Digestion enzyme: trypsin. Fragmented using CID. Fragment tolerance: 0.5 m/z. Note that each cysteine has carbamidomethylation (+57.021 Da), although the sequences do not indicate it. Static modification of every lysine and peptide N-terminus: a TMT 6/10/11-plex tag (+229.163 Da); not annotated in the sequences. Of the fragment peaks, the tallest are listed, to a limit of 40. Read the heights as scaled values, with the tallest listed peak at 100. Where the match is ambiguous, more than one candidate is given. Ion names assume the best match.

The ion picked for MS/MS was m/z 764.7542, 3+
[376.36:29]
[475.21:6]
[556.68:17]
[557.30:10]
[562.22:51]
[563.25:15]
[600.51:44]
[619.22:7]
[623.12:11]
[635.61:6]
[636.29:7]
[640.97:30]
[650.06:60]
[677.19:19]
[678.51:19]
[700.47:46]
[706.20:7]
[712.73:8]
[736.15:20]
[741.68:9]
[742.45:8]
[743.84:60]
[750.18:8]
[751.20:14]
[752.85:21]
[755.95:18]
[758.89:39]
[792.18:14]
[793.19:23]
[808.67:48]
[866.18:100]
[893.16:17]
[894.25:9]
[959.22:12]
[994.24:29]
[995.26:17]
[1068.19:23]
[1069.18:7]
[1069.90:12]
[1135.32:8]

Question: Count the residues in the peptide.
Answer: 13 amino acid residues.

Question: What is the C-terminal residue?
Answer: The residue is lysine (K).

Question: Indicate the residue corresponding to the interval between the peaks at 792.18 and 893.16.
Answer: The two peaks differ by 100.98; this matches threonine (T), residue mass 101.05.

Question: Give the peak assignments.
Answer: 562.22 y2 +WK | 677.19 y3 +D | 792.18 y4 +D | 893.16 y5 +T | 994.24 y6 +T | 736.15 y10++ | 556.68 b5++ | 600.51 b6++ +S | 650.06 b7++ +V | 700.47 b8++ +T | 751.20 b9++ +T | 808.67 b10++ +D | 866.18 b11++ +D | 959.22 b12++ +W | 640.97 b7-H2O++ | 741.68 b9-H2O++ | 706.20 a2 | 758.89 p-H2O+++ | 563.25 y2 isotope | 894.25 y5 isotope | 995.26 y6 isotope

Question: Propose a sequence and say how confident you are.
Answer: KFSYQSVTTDDWK
Probability: 99%

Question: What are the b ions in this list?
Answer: b5, b6, b7, b8, b9, b10, b11 and b12.